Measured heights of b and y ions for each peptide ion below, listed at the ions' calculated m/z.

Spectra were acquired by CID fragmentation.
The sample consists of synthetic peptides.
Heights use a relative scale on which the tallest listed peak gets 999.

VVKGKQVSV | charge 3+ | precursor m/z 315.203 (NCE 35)
118.086	198	y1
164.123	1	b3^2
199.144	210	b2
205.118	118	y2
256.681	2	b5^2
280.674	2	y5^2
304.187	9	y3
309.184	292	y6^2
320.711	4	b6^2
327.239	12	b3
370.245	138	b7^2
373.232	324	y7^2
384.261	2	b4
413.761	857	b8^2
422.766	999	y8^2
432.245	3	y4
512.355	8	b5
617.362	12	y6
640.414	6	b6

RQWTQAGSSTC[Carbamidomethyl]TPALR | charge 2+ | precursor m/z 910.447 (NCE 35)
285.167	88	b2
359.240	205	y3
453.229	268	y8^2
456.293	510	y4
458.225	337	b8^2
471.246	404	b3
525.256	196	y10^2
557.341	202	y5
572.294	579	b4
624.804	163	y12^2
632.280	247	b11^2
675.328	436	y13^2
700.353	425	b5
717.371	433	y6
731.331	119	b13^2
768.367	396	y14^2
771.390	869	b6
818.419	738	y7
823.391	824	b15^2
828.411	711	b7
832.396	591	y15^2
915.443	78	b8
992.483	126	y9
1002.475	302	b9
1049.504	665	y10
1103.523	558	b10
1120.542	951	y11
1248.600	249	y12
1263.553	343	b11
1349.648	248	y13
1364.601	751	b12
1532.691	380	b14
1535.727	321	y14
1645.775	999	b15
1663.786	816	y15

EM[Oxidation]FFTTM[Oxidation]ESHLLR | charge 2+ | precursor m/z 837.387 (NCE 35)
277.085	84	b2
288.203	122	y2
377.714	5	y6^2
401.287	235	y3
424.154	96	b3
451.232	26	y7^2
501.755	18	y8^2
538.346	303	y4
552.279	84	y9^2
571.222	80	b4
625.378	618	y5
625.814	618	y10^2
637.247	147	b10^2
672.270	244	b5
699.348	753	y11^2
750.331	36	b12^2
754.421	372	y6
772.865	134	y12^2
773.317	980	b6
901.456	359	y7
920.353	28	b7
1002.504	623	y8
1049.396	62	b8
1103.551	999	y9
1136.427	43	b9
1250.620	428	y10
1273.486	115	b10
1386.570	126	b11
1397.688	290	y11
1499.655	211	b12

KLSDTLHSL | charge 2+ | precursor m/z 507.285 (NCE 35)
219.134	475	y2
235.142	3	y4^2
242.186	48	b2
273.150	6	b5^2
329.218	17	b3
343.179	19	y6^2
356.193	97	y3
386.695	27	y7^2
398.222	362	b7^2
441.738	999	b8^2
443.237	22	y8^2
444.245	110	b4
469.277	38	y4
545.293	12	b5
570.325	104	y5
658.377	142	b6
685.352	31	y6
772.384	269	y7
795.436	209	b7
882.468	26	b8
885.468	222	y8

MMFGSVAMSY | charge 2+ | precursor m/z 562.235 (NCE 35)
182.081	302	y1
263.088	35	b2
269.113	243	y2
400.154	192	y3
410.157	35	b3
467.178	51	b4
471.191	999	y4
554.210	101	b5
570.259	44	y5
653.279	334	b6
657.291	35	y6
714.313	49	y7
724.316	156	b7
855.356	207	b8
861.381	384	y8
942.388	480	b9
992.422	9	y9

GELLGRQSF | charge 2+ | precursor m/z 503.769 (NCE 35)
166.086	103	y1
187.071	99	b2
253.118	142	y2
269.143	1	y4^2
300.155	448	b3
354.195	54	y6^2
377.714	11	b7^2
381.177	30	y3
410.737	565	y7^2
413.239	333	b4
421.230	242	b8^2
470.261	27	b5
475.259	14	y8^2
537.278	57	y4
594.299	999	y5
626.362	82	b6
707.383	429	y6
754.421	211	b7
820.468	92	y7
841.453	183	b8

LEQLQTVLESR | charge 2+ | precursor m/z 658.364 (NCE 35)
243.134	123	b2
262.151	347	y2
302.177	1	y5^2
352.701	12	y6^2
371.193	375	b3
391.194	556	y3
416.730	9	y7^2
473.272	8	y8^2
484.277	318	b4
504.278	964	y4
537.301	634	y9^2
601.822	74	y10^2
603.346	414	y5
612.335	371	b5
704.394	999	y6
713.383	159	b6
812.451	326	b7
832.452	922	y7
925.535	304	b8
945.536	553	y8
1054.578	300	b9
1073.595	406	y9
1141.610	58	b10
1202.638	8	y10

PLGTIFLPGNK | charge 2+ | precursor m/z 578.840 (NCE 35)
211.144	190	b2
261.156	177	y2
268.166	111	b3
318.177	999	y3
338.195	43	y6^2
369.213	253	b4
394.737	57	y7^2
415.230	587	y4
445.261	82	y8^2
482.297	542	b5
528.314	952	y5
530.313	348	y10^2
629.366	269	b6
675.382	948	y6
742.450	371	b7
788.466	482	y7
839.503	145	b8
889.514	135	y8
896.524	318	b9
946.536	891	y9
1010.567	321	b10
1059.620	100	y10